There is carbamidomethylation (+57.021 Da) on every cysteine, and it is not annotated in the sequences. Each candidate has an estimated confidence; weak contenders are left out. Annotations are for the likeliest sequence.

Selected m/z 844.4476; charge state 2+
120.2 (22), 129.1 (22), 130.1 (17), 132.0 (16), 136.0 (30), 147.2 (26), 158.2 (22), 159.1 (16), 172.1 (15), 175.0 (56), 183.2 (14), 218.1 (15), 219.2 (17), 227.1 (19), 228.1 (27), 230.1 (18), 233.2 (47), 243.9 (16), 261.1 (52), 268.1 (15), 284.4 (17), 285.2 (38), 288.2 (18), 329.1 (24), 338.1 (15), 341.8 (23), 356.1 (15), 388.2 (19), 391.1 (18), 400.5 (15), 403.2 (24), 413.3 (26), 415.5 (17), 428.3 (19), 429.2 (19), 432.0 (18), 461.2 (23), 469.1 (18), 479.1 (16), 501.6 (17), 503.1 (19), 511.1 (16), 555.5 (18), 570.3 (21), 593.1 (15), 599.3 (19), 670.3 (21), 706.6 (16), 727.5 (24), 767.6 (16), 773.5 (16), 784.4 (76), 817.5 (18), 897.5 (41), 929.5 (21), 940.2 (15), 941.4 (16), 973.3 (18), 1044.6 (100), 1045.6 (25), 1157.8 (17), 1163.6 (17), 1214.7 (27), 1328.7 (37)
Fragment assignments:
120.2: immonium F
158.2: y1-NH3
175.0: y1
233.2: a2
261.1: b2
413.3: y3
599.3: y5
670.3: y6
727.5: y7
773.5: b7-H2O
784.4: y8
897.5: y9
1044.6: y10
1045.6: y10 M+1
1157.8: y11
1214.7: y12
1328.7: y13
Proposed sequence: IFVNGIFIGGAADTHR (confident, 99%)
Mods: none
Elemental formula: C77H118N22O21
Error: -2.1 ppm
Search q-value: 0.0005
Source protein: Glutaredoxin-2, mitochondrial (Glrx2, Q6AXW1)
Order taken from the database: I1-F2, A12-D13, T14-H15

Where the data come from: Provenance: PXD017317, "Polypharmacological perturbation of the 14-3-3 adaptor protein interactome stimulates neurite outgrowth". Organism: Rattus norvegicus. Experimental condition: material: cortical neuron lysate; time: 7 days in vitro; extract: GST-14-3-3 epsilon pull-down. The peptides result from digestion with trypsin. The spectra were recorded on Orbitrap Fusion. The fragment scans are low resolution (about ±0.5 m/z).